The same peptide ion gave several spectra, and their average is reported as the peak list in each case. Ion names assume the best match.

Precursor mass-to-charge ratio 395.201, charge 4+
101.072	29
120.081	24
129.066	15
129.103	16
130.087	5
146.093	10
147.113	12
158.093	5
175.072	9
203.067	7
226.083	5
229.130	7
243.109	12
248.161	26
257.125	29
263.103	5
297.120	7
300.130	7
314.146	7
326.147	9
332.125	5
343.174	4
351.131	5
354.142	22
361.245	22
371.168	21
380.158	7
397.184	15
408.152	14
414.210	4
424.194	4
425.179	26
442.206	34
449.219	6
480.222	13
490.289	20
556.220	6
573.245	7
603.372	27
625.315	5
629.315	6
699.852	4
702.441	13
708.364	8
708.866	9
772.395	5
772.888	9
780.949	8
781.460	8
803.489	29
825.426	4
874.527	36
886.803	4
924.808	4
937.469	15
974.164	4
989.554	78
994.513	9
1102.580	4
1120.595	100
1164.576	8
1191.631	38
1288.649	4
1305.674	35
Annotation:
ion	m/z
y1	147.113
y2	248.161
y3	361.245
y4	490.289
y5	603.372
y6	702.441
y7	803.489
y8	874.527
y9	989.554
b2	129.066
b3	257.125
b4	371.168
b5	442.206
y1-18	129.103
y1-17	130.087
b4-17	354.142
b5-18	424.194
b5-17	425.179
a2	101.072
a3	229.130
a4	343.174
a5	414.210
internal QN	243.109
internal GQN	300.130
internal QNA	314.146
Hits:
  AGQNAM[Oxidation]DATVLEITK (prob. 0.99)
Mods: oxidation on M6 | Elemental formula: C65H112N18O25S | Bond coverage: 13 of 14 | Protein match: RNA chaperone ProQ (proQ, P45577) | Protein positions: 196-210 | Protein's organism: Escherichia coli

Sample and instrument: Taxon: Escherichia coli. Fragmentation method: HCD.